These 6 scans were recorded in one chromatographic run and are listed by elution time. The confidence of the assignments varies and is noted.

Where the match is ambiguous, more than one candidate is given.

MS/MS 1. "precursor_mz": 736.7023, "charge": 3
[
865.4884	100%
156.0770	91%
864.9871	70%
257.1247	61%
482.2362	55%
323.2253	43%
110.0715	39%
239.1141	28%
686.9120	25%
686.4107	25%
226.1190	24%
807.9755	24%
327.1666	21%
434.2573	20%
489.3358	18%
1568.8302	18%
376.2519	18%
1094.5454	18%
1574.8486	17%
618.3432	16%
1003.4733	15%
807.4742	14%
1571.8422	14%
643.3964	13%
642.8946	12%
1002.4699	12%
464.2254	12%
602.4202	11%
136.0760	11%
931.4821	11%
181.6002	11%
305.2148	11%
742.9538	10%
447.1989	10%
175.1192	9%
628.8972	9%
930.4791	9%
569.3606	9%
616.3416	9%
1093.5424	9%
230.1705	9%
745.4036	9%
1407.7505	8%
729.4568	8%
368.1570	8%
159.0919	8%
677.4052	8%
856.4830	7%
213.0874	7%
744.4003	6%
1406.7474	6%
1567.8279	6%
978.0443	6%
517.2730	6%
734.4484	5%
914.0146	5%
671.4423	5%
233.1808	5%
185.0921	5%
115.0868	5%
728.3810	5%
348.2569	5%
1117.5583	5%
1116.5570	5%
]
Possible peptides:
* (tmtpro)-EPSPDDGIYWQVNLDR (90%)
Mods: a TMTpro tag on the N-terminus | Monoisotopic mass: 2207.0820 Da | Protein match: DNA-directed RNA polymerase III subunit RPC3 (Polr3c, Q9D483)
Interpreted peaks:
[
865.4884	100% "none"
156.0770	91% "none"
864.9871	70% "none"
257.1247	61% "none"
482.2362	55% "none"
323.2253	43% "none"
110.0715	39% "none"
239.1141	28% "none"
686.9120	25% "none"
686.4107	25% "none"
226.1190	24% "none"
807.9755	24% "none"
327.1666	21% "none"
434.2573	20% "b1"
489.3358	18% "none"
1568.8302	18% "none"
376.2519	18% "none"
1094.5454	18% "none"
1574.8486	17% "none"
618.3432	16% "b3"
1003.4733	15% "b7 isotope"
807.4742	14% "none"
1571.8422	14% "none"
643.3964	13% "none"
642.8946	12% "none"
1002.4699	12% "b7"
464.2254	12% "none"
602.4202	11% "none"
136.0760	11% "imm. Y"
931.4821	11% "none"
181.6002	11% "none"
305.2148	11% "cleaved tag"
742.9538	10% "none"
447.1989	10% "none"
175.1192	9% "y1"
628.8972	9% "none"
930.4791	9% "y7"
569.3606	9% "none"
616.3416	9% "y5"
1093.5424	9% "y8"
230.1705	9% "none"
745.4036	9% "none"
1407.7505	8% "none"
729.4568	8% "none"
368.1570	8% "none"
159.0919	8% "imm. W"
677.4052	8% "none"
856.4830	7% "none"
213.0874	7% "none"
744.4003	6% "y6"
1406.7474	6% "none"
1567.8279	6% "none"
978.0443	6% "none"
517.2730	6% "y4"
734.4484	5% "none"
914.0146	5% "none"
671.4423	5% "none"
233.1808	5% "none"
185.0921	5% "none"
115.0868	5% "none"
728.3810	5% "none"
348.2569	5% "none"
1117.5583	5% "none"
1116.5570	5% "none"
]

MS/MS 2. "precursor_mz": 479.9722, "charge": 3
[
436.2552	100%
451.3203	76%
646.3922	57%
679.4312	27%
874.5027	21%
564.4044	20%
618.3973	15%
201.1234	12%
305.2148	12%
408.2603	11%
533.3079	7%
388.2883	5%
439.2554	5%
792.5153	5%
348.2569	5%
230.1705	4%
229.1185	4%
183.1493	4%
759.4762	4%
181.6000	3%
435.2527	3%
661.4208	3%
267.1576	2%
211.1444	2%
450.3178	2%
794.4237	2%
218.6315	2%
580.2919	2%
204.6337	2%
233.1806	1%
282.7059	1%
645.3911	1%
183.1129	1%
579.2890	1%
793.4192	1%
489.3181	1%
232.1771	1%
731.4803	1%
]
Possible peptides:
* (tmtpro)-MPLLDIK(tmtpro) (90%)
Mods: a TMTpro tag on the N-terminus and a TMTpro tag on K7 | Monoisotopic mass: 1436.8922 Da | Protein match: Small integral membrane protein 29 (Smim29, Q8R043)
Interpreted peaks:
[
436.2552	100% "b1"
451.3203	76% "y1"
646.3922	57% "b3"
679.4312	27% "y3"
874.5027	21% "b5"
564.4044	20% "y2"
618.3973	15% "a3"
201.1234	12% "int. LD-CO"
305.2148	12% "cleaved tag"
408.2603	11% "a1"
533.3079	7% "b2"
388.2883	5% "none"
439.2554	5% "int. PLLD"
792.5153	5% "y4"
348.2569	5% "none"
230.1705	4% "none"
229.1185	4% "int. LD"
183.1493	4% "int. PL-CO"
759.4762	4% "b4"
181.6000	3% "none"
435.2527	3% "none"
661.4208	3% "y3-H2O"
267.1576	2% "none"
211.1444	2% "int. PL"
450.3178	2% "none"
794.4237	2% "none"
218.6315	2% "none"
580.2919	2% "none"
204.6337	2% "none"
233.1806	1% "none"
282.7059	1% "y2++"
645.3911	1% "none"
183.1129	1% "none"
579.2890	1% "none"
793.4192	1% "none"
489.3181	1% "none"
232.1771	1% "none"
731.4803	1% "a4"
]

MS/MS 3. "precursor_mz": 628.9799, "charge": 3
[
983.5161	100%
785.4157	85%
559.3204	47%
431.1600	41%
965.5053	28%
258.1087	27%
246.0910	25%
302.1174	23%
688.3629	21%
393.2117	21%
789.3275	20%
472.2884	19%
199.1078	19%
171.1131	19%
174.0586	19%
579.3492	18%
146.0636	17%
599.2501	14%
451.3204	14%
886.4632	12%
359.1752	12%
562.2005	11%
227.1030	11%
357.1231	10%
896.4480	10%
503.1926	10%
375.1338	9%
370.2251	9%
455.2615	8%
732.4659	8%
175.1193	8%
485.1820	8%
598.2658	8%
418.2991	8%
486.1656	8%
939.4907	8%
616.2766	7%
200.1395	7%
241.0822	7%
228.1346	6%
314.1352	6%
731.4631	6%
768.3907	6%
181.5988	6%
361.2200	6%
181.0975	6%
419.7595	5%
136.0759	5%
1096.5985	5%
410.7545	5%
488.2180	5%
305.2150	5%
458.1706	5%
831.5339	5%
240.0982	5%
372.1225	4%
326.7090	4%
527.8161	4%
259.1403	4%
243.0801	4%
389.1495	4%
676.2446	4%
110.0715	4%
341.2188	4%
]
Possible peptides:
* (ac)-MQEMNLLPTPESPVTR (99%)
Mods: acetylation on the N-terminus | Monoisotopic mass: 1883.9121 Da | Protein match: 26S proteasome regulatory subunit 6A (Psmc3, O88685)
Interpreted peaks:
[
983.5161	100% "y9"
785.4157	85% "y7"
559.3204	47% "y5"
431.1600	41% "b3"
965.5053	28% "y9-H2O"
258.1087	27% "int. QE"
246.0910	25% "int. MN"
302.1174	23% "b2"
688.3629	21% "y6"
393.2117	21% "y7++"
789.3275	20% "b6"
472.2884	19% "y4"
199.1078	19% "int. PT"
171.1131	19% "int. PT-CO"
174.0586	19% "b1"
579.3492	18% "none"
146.0636	17% "a1"
599.2501	14% "none"
451.3204	14% "none"
886.4632	12% "y8"
359.1752	12% "int. MNL"
562.2005	11% "b4"
227.1030	11% "int. PE"
357.1231	10% "int. EMN-H2O"
896.4480	10% "none"
503.1926	10% "int. QEMN"
375.1338	9% "int. EMN"
370.2251	9% "none"
455.2615	8% "y4-NH3"
732.4659	8% "none"
175.1193	8% "y1"
485.1820	8% "none"
598.2658	8% "none"
418.2991	8% "none"
486.1656	8% "none"
939.4907	8% "none"
616.2766	7% "none"
200.1395	7% "none"
241.0822	7% "none"
228.1346	6% "y4-NH3++"
314.1352	6% "int. PES"
731.4631	6% "none"
768.3907	6% "y7-NH3"
181.5988	6% "none"
361.2200	6% "none"
181.0975	6% "int. PT-H2O"
419.7595	5% "none"
136.0759	5% "none"
1096.5985	5% "y10"
410.7545	5% "none"
488.2180	5% "int. EMNL"
305.2150	5% "none"
458.1706	5% "none"
831.5339	5% "none"
240.0982	5% "int. QE-H2O"
372.1225	4% "none"
326.7090	4% "none"
527.8161	4% "none"
259.1403	4% "y2-NH3"
243.0801	4% "none"
389.1495	4% "int. QEM"
676.2446	4% "b5"
110.0715	4% "none"
341.2188	4% "int. NLL"
]

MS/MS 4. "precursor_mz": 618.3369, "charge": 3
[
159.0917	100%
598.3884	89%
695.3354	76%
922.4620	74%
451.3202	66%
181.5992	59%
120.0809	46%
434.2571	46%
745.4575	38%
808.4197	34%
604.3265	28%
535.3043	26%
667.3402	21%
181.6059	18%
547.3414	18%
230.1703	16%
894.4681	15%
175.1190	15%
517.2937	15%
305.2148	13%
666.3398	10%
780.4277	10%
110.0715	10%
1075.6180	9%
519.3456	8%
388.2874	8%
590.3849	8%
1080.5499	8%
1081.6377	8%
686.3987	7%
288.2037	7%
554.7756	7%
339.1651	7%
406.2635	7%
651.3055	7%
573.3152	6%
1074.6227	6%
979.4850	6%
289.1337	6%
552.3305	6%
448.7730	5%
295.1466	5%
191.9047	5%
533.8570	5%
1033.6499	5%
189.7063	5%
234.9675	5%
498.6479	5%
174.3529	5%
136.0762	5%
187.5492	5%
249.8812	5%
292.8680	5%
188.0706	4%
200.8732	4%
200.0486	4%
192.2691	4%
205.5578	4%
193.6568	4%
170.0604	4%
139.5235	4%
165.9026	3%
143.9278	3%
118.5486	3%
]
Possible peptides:
* (tmtpro)-ETC(cam)LNWFFK(tmtpro) (99%)
Mods: a TMTpro tag on the N-terminus, carbamidomethylation on C3 and a TMTpro tag on K9 | Monoisotopic mass: 1851.9839 Da | Protein match: VPS35 endosomal protein-sorting factor-like (Vps35l, Q8BWQ6)
Interpreted peaks:
[
159.0917	100% "imm. W"
598.3884	89% "y2"
695.3354	76% "b3"
922.4620	74% "b5"
451.3202	66% "y1"
181.5992	59% "none"
120.0809	46% "imm. F"
434.2571	46% "b1"
745.4575	38% "y3"
808.4197	34% "b4"
604.3265	28% "none"
535.3043	26% "b2"
667.3402	21% "a3"
181.6059	18% "none"
547.3414	18% "none"
230.1703	16% "none"
894.4681	15% "a5"
175.1190	15% "none"
517.2937	15% "b2-H2O"
305.2148	13% "cleaved tag"
666.3398	10% "none"
780.4277	10% "a4"
110.0715	10% "none"
1075.6180	9% "none"
519.3456	8% "none"
388.2874	8% "none"
590.3849	8% "none"
1080.5499	8% "none"
1081.6377	8% "none"
686.3987	7% "none"
288.2037	7% "none"
554.7756	7% "none"
339.1651	7% "none"
406.2635	7% "a1"
651.3055	7% "none"
573.3152	6% "none"
1074.6227	6% "none"
979.4850	6% "none"
289.1337	6% "none"
552.3305	6% "none"
448.7730	5% "none"
295.1466	5% "int. FF"
191.9047	5% "none"
533.8570	5% "none"
1033.6499	5% "none"
189.7063	5% "none"
234.9675	5% "none"
498.6479	5% "none"
174.3529	5% "none"
136.0762	5% "none"
187.5492	5% "none"
249.8812	5% "none"
292.8680	5% "none"
188.0706	4% "none"
200.8732	4% "none"
200.0486	4% "none"
192.2691	4% "none"
205.5578	4% "none"
193.6568	4% "none"
170.0604	4% "none"
139.5235	4% "none"
165.9026	3% "none"
143.9278	3% "none"
118.5486	3% "none"
]

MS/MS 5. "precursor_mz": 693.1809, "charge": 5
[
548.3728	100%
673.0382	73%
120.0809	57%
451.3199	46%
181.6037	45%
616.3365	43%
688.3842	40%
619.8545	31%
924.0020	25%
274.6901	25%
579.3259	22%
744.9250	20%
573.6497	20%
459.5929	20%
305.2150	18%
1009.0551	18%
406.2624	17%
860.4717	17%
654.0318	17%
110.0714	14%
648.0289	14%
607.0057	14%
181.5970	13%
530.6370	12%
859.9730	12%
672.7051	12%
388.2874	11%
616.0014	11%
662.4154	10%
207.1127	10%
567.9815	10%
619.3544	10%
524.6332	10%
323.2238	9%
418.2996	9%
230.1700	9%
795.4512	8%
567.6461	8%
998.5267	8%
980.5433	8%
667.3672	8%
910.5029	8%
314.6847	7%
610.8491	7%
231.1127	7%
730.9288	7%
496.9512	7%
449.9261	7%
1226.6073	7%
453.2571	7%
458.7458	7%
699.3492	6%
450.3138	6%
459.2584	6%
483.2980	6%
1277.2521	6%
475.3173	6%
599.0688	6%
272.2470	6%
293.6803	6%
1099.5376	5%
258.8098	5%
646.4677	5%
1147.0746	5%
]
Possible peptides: no peptide assigned

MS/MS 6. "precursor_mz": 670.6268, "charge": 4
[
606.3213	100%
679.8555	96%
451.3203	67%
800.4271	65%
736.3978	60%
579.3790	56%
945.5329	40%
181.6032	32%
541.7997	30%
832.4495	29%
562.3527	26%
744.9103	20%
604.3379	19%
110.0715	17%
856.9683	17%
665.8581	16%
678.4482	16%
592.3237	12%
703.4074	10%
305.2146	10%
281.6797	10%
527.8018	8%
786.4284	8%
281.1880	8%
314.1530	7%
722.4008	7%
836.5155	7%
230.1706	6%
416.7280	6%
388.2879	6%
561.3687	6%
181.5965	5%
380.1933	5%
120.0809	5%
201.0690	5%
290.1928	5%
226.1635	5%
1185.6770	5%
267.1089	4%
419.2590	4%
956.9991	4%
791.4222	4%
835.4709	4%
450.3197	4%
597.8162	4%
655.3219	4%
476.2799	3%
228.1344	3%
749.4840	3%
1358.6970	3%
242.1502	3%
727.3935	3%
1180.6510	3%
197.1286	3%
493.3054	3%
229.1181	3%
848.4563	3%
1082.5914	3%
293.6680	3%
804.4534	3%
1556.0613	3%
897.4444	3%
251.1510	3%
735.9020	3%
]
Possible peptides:
* (tmtpro)-NGQVELHEFLQLMSAVQK(tmtpro) (99%)
Mods: a TMTpro tag on the N-terminus and a TMTpro tag on K18 | Monoisotopic mass: 2678.4711 Da | Protein match: Glycerol-3-phosphate dehydrogenase, mitochondrial (Gpd2, Q64521)
Interpreted peaks:
[
606.3213	100% "b8++"
679.8555	96% "b9++"
451.3203	67% "y1"
800.4271	65% "b11++"
736.3978	60% "b10++"
579.3790	56% "y2"
945.5329	40% "b6"
181.6032	32% "none"
541.7997	30% "b7++"
832.4495	29% "b5"
562.3527	26% "y2-NH3"
744.9103	20% "none"
604.3379	19% "b3"
110.0715	17% "imm. H"
856.9683	17% "b12++"
665.8581	16% "none"
678.4482	16% "y3"
592.3237	12% "none"
703.4074	10% "b4"
305.2146	10% "cleaved tag"
281.6797	10% "y2-NH3++"
527.8018	8% "none"
786.4284	8% "none"
281.1880	8% "none"
314.1530	7% "none"
722.4008	7% "none"
836.5155	7% "y5"
230.1706	6% "none"
416.7280	6% "none"
388.2879	6% "none"
561.3687	6% "y2-H2O"
181.5965	5% "none"
380.1933	5% "int. ELH"
120.0809	5% "imm. F"
201.0690	5% "none"
290.1928	5% "y2++"
226.1635	5% "y1++"
1185.6770	5% "none"
267.1089	4% "int. HE"
419.2590	4% "b1"
956.9991	4% "b14-H2O++"
791.4222	4% "b11-H2O++"
835.4709	4% "none"
450.3197	4% "none"
597.8162	4% "none"
655.3219	4% "none"
476.2799	3% "b2"
228.1344	3% "int. QV"
749.4840	3% "y4"
1358.6970	3% "b9"
242.1502	3% "int. LQ"
727.3935	3% "b10-H2O++"
1180.6510	3% "none"
197.1286	3% "none"
493.3054	3% "none"
229.1181	3% "int. VE"
848.4563	3% "b12-NH3++"
1082.5914	3% "b7"
293.6680	3% "none"
804.4534	3% "a5"
1556.0613	3% "none"
897.4444	3% "none"
251.1510	3% "int. LH"
735.9020	3% "none"
]

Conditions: The analysed material came from Mus musculus. Proteolytic enzyme: trypsin. Instrument and fragmentation method: Orbitrap Eclipse, HCD.